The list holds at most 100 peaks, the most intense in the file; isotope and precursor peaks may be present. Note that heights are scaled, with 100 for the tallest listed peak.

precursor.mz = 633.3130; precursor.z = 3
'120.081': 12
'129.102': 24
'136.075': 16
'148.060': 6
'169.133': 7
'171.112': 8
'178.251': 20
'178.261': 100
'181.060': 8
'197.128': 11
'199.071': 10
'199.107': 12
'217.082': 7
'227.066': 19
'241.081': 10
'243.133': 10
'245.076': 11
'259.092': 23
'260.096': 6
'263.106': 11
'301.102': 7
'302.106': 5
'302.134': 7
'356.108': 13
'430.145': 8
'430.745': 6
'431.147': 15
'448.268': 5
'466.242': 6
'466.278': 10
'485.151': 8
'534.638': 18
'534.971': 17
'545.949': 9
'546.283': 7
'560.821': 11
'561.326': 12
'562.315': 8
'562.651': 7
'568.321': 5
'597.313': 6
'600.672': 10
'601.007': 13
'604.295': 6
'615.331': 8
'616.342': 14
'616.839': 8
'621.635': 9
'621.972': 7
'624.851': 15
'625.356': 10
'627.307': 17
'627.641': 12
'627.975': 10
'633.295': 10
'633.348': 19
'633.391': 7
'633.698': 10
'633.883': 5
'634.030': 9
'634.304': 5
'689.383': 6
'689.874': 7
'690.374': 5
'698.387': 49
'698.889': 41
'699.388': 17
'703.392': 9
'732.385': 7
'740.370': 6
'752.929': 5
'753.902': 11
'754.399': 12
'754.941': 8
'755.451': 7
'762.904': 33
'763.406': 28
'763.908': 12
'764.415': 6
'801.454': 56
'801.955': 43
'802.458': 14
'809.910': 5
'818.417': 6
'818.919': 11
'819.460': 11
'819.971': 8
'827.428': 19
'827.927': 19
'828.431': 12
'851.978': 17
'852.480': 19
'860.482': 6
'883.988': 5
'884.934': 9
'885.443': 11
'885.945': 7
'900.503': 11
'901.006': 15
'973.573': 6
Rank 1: EDEEFQFIKKAKEQE
Est. probability: 99%
Modified residues: none
Calculated monoisotopic mass: 1896.9105 Da
Intensity explained: 43%
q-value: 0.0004
Taxon: Homo sapiens
Precursor neutral mass: 1896.917 Da
Order not shown by the fragments: A11-Q14
Marked peaks: imm. F = 120.081, y(1) = 148.060, a(2) = 217.082, b(2)-H2O = 227.066, b(2) = 245.076, y(2)-NH3 = 259.092, y(2)-NH3 iso1 = 260.096, b(3)-H2O = 356.108, y(7)++ = 430.745, b(4)-H2O = 485.151, y(9)++ = 560.821, y(9)++ iso1 = 561.326, y(5) = 604.295, y(10)-NH3++ = 616.342, y(10)-NH3++ iso1 = 616.839, y(10)++ = 624.851, y(10)++ iso1 = 625.356, precursor-H2O+++ = 627.307, precursor-H2O+++ iso1 = 627.641, precursor-H2O+++ iso2 = 627.975, y(11)-H2O++ = 689.383, y(11)-NH3++ = 689.874, y(11)-NH3++ iso1 = 690.374, y(11)++ = 698.387, y(11)++ iso1 = 698.889, y(11)++ iso2 = 699.388, y(6) = 732.385, y(12)-H2O++ = 753.902, y(12)-NH3++ = 754.399, y(12)++ = 762.904, y(12)++ iso1 = 763.406, y(12)++ iso2 = 763.908, y(12)++ iso3 = 764.415, y(13)-H2O++ = 818.417, y(13)-NH3++ = 818.919, y(13)++ = 827.428, y(13)++ iso1 = 827.927, y(13)++ iso2 = 828.431, y(7) = 860.482, y(14)++ = 884.934, y(14)++ iso1 = 885.443, y(14)++ iso2 = 885.945, y(8) = 973.573

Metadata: The sample comes from Homo sapiens. Note that the peptides were measured with no protease digestion. For these measurements the instrument was Orbitrap Fusion Lumos and fragmentation was done by HCD.